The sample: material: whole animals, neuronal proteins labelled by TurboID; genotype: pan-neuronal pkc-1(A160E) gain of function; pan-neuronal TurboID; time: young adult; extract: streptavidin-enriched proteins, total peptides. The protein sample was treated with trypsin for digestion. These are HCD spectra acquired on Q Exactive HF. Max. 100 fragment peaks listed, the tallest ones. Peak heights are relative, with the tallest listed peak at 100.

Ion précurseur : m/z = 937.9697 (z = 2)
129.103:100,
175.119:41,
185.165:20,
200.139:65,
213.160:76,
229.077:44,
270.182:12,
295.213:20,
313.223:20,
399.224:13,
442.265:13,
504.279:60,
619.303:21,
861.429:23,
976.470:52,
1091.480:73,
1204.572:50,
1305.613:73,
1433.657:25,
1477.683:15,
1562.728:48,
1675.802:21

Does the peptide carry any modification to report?
Negative.

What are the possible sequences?
AKLEQTLDDLEDSLER
Chance of being right: 99%

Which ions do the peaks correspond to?
1305.613 -> y11, 1091.480 -> y9, 200.139 -> b2, 504.279 -> y4, 1204.572 -> y10, 1562.728 -> y13, 175.119 -> y1, 861.429 -> y7, 1675.802 -> y14, 619.303 -> y5, 295.213 -> b3-18, 313.223 -> b3, 442.265 -> b4

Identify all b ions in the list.
b2, b3 and b4.

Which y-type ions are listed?
y1, y4, y5, y7, y9, y10, y11, y13 and y14.